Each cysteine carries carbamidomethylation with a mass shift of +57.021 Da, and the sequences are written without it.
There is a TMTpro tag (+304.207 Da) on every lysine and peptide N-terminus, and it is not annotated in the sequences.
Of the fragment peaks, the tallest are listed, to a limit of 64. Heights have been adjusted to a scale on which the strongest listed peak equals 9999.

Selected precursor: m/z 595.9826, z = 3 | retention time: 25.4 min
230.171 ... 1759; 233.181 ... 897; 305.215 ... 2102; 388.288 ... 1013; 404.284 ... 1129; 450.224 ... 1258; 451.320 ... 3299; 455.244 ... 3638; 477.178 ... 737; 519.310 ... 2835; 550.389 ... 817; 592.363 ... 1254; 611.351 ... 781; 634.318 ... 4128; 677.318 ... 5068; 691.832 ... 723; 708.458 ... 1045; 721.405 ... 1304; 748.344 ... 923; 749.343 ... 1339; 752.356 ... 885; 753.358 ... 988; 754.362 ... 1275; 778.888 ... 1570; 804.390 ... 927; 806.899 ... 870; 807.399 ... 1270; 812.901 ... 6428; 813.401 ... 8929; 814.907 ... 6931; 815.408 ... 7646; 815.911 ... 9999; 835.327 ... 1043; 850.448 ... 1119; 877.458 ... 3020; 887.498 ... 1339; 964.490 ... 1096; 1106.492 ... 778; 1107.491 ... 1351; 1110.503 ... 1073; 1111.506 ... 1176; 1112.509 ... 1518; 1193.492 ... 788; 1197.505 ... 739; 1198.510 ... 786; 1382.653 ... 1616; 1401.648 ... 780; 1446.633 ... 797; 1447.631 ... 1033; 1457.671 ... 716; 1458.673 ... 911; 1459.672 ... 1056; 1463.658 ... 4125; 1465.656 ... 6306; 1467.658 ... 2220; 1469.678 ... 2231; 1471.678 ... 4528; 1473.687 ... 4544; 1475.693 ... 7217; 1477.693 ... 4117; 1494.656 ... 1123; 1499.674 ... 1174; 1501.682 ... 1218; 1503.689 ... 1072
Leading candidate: VDATADYICK and a sodium ion in place of a proton (+21.982 Da), position not fixed by the fragments (0.30); another sequence or form (0.70)
Measured neutral mass: 1784.926 Da
What each peak is: 451.320 (y1) | 611.351 (y2) | 887.498 (y4) | 634.318 (y8 2+) | 1382.653 (y9) | 691.832 (y9 2+) | 404.284 (b1) | 519.310 (b2) | 305.215 (intact tag)

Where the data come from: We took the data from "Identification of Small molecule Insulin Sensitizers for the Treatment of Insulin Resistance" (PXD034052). The sample originates from Mus musculus. Digestion of the proteins employed trypsin. For these measurements the instrument was Orbitrap Eclipse and fragmentation was done by HCD.